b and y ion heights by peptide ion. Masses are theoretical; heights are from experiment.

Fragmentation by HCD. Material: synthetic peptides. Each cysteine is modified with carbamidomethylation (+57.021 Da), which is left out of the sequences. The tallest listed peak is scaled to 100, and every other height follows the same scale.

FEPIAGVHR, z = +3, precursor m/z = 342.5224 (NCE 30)
mz=156.593 int=3 (y2^2+)
mz=175.119 int=32 (y1)
mz=234.638 int=3 (y4^2+)
mz=270.156 int=8 (y5^2+)
mz=277.118 int=10 (b2)
mz=312.178 int=9 (y2)
mz=326.698 int=3 (y6^2+)
mz=375.224 int=6 (y7^2+)
mz=411.246 int=3 (y3)
mz=468.268 int=29 (y4)
mz=539.305 int=100 (y5)
mz=652.389 int=32 (y6)

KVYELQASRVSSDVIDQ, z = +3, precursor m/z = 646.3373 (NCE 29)
mz=147.076 int=76 (y1)
mz=228.171 int=3 (b2)
mz=262.103 int=85 (y2)
mz=375.187 int=6 (y3)
mz=520.277 int=5 (b4)
mz=538.298 int=4 (b9^2+)
mz=631.349 int=7 (b11^2+)
mz=633.361 int=5 (b5)
mz=732.378 int=100 (b13^2+)
mz=761.419 int=3 (b6)
mz=773.889 int=4 (y14^2+)
mz=781.912 int=93 (b14^2+)
mz=838.454 int=32 (b15^2+)
mz=895.968 int=38 (b16^2+)
mz=904.955 int=6 (y16^2+)

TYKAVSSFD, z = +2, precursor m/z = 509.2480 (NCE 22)
mz=134.045 int=54 (y1)
mz=265.118 int=33 (b2)
mz=281.113 int=68 (y2)
mz=368.145 int=13 (y3)
mz=369.195 int=9 (b7^2+)
mz=393.213 int=7 (b3)
mz=442.729 int=22 (b8^2+)
mz=455.177 int=42 (y4)
mz=458.724 int=2 (y8^2+)
mz=464.250 int=9 (b4)
mz=554.246 int=5 (y5)
mz=563.319 int=62 (b5)
mz=625.283 int=7 (y6)
mz=650.351 int=19 (b6)
mz=737.383 int=100 (b7)
mz=753.378 int=86 (y7)
mz=884.451 int=40 (b8)
mz=916.441 int=8 (y8)